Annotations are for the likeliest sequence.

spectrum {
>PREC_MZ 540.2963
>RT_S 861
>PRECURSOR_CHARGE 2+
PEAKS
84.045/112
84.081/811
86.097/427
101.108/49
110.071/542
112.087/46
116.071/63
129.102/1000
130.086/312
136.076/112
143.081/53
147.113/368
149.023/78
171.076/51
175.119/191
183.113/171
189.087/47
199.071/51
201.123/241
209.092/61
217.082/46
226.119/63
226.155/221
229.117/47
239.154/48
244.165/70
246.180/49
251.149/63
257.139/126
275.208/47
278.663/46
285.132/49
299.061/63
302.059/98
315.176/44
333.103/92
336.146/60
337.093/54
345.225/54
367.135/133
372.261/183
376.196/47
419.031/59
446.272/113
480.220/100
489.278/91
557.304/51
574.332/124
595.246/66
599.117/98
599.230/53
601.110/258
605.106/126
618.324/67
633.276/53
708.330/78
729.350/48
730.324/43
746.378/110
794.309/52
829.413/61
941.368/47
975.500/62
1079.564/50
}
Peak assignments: 147.11 -> y1, 275.21 -> y2, 372.26 -> y3, 229.12 -> b2, 708.33 -> b6, 129.10 -> y1-H2O, 130.09 -> y1-NH3, 201.12 -> a2, 367.14 -> int. HND, 480.22 -> int. DLHN, 84.08 -> Imm-K-NH3, 86.10 -> Imm-L/I, 101.11 -> Imm-K, 110.07 -> Imm-H
Potential peptides:
1. IDLHNDPKK	0.98
Molecular formula: C47H78N14O15
Cleavages seen: 4 of 8
Protein: Annexin (A0A3Q0KHN3)
Protein positions: 22-30
Organism: Schistosoma mansoni
Observed mass: 1078.578 Da

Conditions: Sample organism: Schistosoma mansoni. Recorded for this sample: material: male head; time: adult, 45 days after mouse infection; sex: male. The proteins underwent trypsin digestion.